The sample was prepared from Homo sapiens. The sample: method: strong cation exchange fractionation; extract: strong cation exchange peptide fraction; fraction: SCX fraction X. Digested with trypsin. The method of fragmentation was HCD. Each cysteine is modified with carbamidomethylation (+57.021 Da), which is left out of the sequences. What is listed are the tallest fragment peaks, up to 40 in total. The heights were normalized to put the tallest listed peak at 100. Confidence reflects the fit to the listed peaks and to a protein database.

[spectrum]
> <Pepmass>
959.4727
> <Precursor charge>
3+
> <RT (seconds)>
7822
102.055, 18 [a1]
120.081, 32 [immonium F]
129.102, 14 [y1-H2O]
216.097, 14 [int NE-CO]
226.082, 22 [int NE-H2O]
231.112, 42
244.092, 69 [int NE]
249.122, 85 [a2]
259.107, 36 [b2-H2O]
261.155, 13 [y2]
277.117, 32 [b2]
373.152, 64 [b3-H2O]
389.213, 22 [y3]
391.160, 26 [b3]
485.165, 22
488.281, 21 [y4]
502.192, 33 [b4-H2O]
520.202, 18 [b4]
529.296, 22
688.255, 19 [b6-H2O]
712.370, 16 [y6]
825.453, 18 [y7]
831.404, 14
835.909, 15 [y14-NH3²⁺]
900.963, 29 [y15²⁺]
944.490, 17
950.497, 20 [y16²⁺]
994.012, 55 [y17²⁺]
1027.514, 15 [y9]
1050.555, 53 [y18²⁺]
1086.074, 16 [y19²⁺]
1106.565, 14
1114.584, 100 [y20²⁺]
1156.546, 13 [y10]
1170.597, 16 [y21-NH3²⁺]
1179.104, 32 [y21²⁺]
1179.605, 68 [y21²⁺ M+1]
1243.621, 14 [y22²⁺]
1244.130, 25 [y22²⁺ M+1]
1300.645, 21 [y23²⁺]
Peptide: EFNEEGALSVLQQFKESDLSHVQNK 99%
Chemical formula: C125H194N34O44; Precursor mass error: -0.9 ppm; Bonds covered: 16 of 24; Protein: Heterogeneous nuclear ribonucleoprotein R (HNRNPR, O43390); Location: 70-94; Organism: Homo sapiens; Order not fixed by the main ion series: E1-F2, L11-K15, S17-D18, S20-H21, N24-K25